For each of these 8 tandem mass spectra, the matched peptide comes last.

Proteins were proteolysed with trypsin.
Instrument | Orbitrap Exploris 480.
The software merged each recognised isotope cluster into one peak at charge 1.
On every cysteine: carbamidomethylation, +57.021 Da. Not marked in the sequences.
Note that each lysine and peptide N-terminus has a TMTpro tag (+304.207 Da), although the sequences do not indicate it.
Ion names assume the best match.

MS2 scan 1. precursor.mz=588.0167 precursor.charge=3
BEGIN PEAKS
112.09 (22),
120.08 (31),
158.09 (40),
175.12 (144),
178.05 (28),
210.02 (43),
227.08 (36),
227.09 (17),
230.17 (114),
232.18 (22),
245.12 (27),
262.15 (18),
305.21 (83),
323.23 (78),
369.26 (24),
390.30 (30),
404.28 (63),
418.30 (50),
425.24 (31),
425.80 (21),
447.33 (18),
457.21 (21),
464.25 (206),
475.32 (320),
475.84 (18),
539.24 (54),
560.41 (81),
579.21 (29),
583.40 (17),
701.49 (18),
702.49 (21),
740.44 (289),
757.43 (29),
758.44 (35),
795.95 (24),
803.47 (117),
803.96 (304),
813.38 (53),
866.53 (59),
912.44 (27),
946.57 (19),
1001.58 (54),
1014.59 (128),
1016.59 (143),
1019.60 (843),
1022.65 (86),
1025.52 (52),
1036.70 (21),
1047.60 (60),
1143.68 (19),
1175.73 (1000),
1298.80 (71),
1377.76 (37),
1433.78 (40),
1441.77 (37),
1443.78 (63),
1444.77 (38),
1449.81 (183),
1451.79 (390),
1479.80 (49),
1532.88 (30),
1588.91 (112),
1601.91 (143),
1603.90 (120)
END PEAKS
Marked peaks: {"175.12": "y1 +R", "262.15": "y2 +S", "464.25": "y4 +TT", "813.38": "y7 +SFD", "912.44": "y8 +V", "1025.52": "y9 +L", "369.26": "b1 2+ +K", "425.80": "b2 2+ +L", "1036.70": "b4 +VS", "1298.80": "b6 +FD", "158.09": "y1-NH3", "245.12": "y2-NH3", "112.09": "R-NH3 immonium", "120.08": "F immonium", "305.21": "whole tag"}
Top hit: KLVSFDTTSR
ID confidence: very likely

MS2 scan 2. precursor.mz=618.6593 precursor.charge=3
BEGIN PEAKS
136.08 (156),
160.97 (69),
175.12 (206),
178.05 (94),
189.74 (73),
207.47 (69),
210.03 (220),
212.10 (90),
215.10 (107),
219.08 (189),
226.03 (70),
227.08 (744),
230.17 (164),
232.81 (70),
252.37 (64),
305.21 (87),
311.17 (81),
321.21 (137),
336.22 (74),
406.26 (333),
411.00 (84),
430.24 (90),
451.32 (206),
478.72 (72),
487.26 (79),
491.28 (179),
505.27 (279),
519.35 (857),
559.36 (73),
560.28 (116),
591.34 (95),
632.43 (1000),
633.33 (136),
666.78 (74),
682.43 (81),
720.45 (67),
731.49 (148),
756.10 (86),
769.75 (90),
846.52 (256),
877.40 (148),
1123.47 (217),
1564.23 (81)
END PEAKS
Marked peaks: {"175.12": "y1 +R", "505.27": "y5", "633.33": "y6 +Q", "877.40": "y8 +DE", "1123.47": "y10 +DM", "406.26": "b1 +T", "519.35": "b2 +L", "632.43": "b3 +L", "731.49": "b4 +V", "846.52": "b5 +D", "430.24": "y4-H2O", "487.26": "y5-H2O", "215.10": "int VD", "305.21": "whole tag"}
Top hit: TLLVDMDEQGTATR
ID confidence: near certain

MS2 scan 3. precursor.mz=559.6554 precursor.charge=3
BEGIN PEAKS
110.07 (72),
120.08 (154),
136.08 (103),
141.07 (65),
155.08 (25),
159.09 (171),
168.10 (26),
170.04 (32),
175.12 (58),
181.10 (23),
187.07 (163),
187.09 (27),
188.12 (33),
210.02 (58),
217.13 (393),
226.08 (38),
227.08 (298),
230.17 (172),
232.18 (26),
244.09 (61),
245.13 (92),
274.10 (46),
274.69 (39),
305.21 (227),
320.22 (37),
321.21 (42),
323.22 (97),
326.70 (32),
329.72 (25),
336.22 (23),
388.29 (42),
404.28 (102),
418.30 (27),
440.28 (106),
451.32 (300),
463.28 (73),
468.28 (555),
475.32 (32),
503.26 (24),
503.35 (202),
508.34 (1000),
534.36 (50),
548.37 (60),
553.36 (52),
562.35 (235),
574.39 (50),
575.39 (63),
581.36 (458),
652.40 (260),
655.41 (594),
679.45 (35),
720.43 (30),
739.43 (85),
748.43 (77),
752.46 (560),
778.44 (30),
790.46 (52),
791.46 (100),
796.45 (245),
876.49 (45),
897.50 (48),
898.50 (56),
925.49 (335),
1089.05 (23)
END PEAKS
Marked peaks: {"451.32": "y1 +K", "508.34": "y2 +G", "655.41": "y3 +F", "752.46": "y4 +P", "468.28": "b1 +Y", "581.36": "b2 +I", "652.40": "b3 +A", "739.43": "b4 +S", "796.45": "b5 +G", "925.49": "b6 +E", "778.44": "b5-H2O", "440.28": "a1", "553.36": "a2", "897.50": "a6", "187.07": "int GE", "217.13": "int PF-CO", "245.13": "int PF", "274.10": "int SGE", "120.08": "F immonium", "136.08": "Y immonium", "305.21": "whole tag"}
Top hit: YIASGEPFGK
ID confidence: near certain

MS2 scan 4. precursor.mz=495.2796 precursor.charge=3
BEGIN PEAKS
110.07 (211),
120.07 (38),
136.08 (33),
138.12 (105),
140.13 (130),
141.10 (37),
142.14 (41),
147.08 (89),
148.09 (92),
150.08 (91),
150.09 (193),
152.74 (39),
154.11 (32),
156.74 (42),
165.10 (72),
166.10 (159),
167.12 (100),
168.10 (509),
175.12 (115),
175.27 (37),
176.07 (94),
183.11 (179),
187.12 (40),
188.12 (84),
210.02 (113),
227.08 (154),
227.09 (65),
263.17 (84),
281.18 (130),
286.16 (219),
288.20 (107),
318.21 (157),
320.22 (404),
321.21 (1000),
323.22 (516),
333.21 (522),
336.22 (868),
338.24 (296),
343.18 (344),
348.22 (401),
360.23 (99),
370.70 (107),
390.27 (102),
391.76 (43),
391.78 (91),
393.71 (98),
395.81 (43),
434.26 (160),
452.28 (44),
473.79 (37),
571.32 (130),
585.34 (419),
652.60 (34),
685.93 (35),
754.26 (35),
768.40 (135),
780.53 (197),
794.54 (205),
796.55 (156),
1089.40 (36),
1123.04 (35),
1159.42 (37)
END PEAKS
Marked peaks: {"175.12": "y1 +R", "288.20": "y2 +L", "585.34": "y5 +PAE", "434.26": "b1 +E", "571.32": "b2 +H", "286.16": "b2 2+", "343.18": "b3 2+ +N", "393.71": "b4 2+ +T", "768.40": "b4-H2O", "110.07": "H immonium"}
Top hit: EHNTIPAELR
ID confidence: near certain

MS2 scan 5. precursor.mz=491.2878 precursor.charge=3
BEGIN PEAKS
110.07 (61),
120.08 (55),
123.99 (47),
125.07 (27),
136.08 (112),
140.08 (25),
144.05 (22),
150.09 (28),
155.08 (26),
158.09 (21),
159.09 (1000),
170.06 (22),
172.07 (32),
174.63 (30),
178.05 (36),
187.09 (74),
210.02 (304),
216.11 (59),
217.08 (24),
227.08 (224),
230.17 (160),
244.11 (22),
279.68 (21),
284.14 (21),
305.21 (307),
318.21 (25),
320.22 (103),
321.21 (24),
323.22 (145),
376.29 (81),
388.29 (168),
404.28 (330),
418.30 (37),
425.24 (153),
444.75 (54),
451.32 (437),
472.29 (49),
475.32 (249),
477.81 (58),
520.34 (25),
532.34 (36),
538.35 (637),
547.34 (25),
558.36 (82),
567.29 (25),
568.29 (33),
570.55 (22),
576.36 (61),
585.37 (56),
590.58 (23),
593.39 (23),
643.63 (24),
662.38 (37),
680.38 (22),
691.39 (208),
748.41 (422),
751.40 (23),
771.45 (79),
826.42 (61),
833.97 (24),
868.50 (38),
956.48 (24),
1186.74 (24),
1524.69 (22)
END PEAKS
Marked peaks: {"451.32": "y1 +K", "538.35": "y2 +S", "404.28": "b1 +V", "475.32": "b2 +A", "576.36": "b3 +T", "691.39": "b4 +D", "748.41": "b5 +G", "520.34": "y2-H2O", "558.36": "b3-H2O", "376.29": "a1", "216.11": "int GW-CO", "217.08": "int TD", "244.11": "int GW", "159.09": "W immonium", "305.21": "whole tag"}
Top hit: VATDGWSK
ID confidence: very likely

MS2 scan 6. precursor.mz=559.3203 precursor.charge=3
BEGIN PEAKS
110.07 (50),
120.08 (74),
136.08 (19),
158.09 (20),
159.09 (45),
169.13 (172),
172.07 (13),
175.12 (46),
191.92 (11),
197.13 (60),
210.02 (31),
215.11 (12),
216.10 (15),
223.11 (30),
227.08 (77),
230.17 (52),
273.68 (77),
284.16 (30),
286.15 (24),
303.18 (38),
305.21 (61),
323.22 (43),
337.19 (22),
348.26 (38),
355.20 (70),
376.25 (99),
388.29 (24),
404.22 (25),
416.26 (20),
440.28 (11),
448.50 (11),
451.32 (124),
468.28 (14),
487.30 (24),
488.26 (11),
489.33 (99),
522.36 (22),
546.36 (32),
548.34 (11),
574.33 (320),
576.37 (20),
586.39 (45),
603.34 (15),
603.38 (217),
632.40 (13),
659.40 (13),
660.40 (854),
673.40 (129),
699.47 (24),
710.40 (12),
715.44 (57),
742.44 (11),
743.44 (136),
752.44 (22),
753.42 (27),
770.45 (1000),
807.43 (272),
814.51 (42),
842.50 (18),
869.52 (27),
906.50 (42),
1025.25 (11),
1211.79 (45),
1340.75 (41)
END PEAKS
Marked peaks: {"175.12": "y1 +R", "303.18": "y3 +AG", "416.26": "y4 +I", "487.30": "y5 +A", "574.33": "y6 +S", "673.40": "y7 +V", "770.45": "y8 +P", "869.52": "y9 +V", "376.25": "b1 +A", "489.33": "b2 +L", "546.36": "b3 +G", "603.38": "b4 +G", "660.40": "b5 +G", "807.43": "b6 +M[Oxidation]", "906.50": "b7 +V", "158.09": "y1-NH3", "215.11": "y2-NH3", "286.15": "y3-NH3", "752.44": "y8-H2O", "753.42": "y8-NH3", "743.44": "b6-CH4SO", "842.50": "b7-CH4SO", "348.26": "a1", "632.40": "a5", "169.13": "int VP-CO", "172.07": "int GGG", "197.13": "int VP", "284.16": "int PVS", "355.20": "int PVSA", "468.28": "int PVSAI", "305.21": "whole tag"}
Top hit: ALGGGM[Oxidation]VPVSAIAGR
ID confidence: near certain

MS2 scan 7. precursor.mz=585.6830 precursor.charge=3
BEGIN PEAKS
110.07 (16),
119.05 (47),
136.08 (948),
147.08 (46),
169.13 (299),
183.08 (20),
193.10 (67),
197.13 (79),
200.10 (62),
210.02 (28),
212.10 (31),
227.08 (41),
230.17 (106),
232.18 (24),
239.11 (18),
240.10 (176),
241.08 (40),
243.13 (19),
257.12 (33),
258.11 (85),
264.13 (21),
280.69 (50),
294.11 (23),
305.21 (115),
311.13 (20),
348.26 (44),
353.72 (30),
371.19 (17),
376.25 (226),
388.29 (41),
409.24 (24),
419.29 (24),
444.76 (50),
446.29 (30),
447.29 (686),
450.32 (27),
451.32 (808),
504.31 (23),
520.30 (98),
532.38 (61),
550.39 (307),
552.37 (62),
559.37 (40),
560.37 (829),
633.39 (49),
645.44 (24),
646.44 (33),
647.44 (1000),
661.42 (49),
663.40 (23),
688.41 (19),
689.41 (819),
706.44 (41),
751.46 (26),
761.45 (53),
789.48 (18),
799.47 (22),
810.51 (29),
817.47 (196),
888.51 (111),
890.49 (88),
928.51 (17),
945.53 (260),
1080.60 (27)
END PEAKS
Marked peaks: {"451.32": "y1 +K", "550.39": "y2 +V", "647.44": "y3 +P", "810.51": "y4 +Y", "376.25": "b1 +A", "447.29": "b2 +A", "560.37": "b3 +I", "689.41": "b4 +E", "817.47": "b5 +Q", "888.51": "b6 +A", "945.53": "b7 +G", "799.47": "b5-H2O", "928.51": "b7-NH3", "348.26": "a1", "419.29": "a2", "532.38": "a3", "661.42": "a4", "789.48": "a5", "169.13": "int PV-CO", "197.13": "int PV", "200.10": "int QA", "240.10": "int EQ-H2O", "243.13": "int IE", "257.12": "int QAG", "258.11": "int EQ", "371.19": "int IEQ", "136.08": "Y immonium", "305.21": "whole tag"}
Top hit: AAIEQAGYPVK
ID confidence: near certain

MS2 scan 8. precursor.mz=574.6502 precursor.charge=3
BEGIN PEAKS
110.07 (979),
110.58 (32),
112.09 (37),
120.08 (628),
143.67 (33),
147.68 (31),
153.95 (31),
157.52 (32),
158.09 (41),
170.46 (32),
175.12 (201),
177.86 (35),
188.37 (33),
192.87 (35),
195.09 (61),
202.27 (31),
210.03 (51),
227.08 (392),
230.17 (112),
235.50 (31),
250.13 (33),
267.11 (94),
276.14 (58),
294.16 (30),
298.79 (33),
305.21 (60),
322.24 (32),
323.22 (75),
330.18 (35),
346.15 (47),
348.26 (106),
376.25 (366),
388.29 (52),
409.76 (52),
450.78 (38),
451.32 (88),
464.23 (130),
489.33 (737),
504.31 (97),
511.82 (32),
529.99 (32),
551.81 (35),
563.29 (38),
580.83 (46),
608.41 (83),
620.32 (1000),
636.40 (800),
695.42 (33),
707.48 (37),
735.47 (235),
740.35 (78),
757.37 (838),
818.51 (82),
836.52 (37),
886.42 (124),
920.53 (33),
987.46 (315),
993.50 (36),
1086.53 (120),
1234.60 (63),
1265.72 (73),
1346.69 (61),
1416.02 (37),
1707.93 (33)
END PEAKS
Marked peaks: {"175.12": "y1 +R", "464.23": "y4 +TGM", "563.29": "y5 +V", "620.32": "y6 +G", "757.37": "y7 +H", "886.42": "y8 +E", "987.46": "y9 +T", "1086.53": "y10 +V", "1346.69": "y12 +LF", "376.25": "b1 +A", "489.33": "b2 +L", "636.40": "b3 +F", "735.47": "b4 +V", "836.52": "b5 +T", "551.81": "b7 2+ +EH", "158.09": "y1-NH3", "346.15": "y3-NH3", "740.35": "y7-NH3", "818.51": "b5-H2O", "348.26": "a1", "608.41": "a3", "707.48": "a4", "195.09": "int HG", "267.11": "int EH", "294.16": "int HGV", "110.07": "H immonium", "112.09": "R-NH3 immonium", "120.08": "F immonium", "305.21": "whole tag"}
Top hit: ALFVTEHGVTGMR
ID confidence: near certain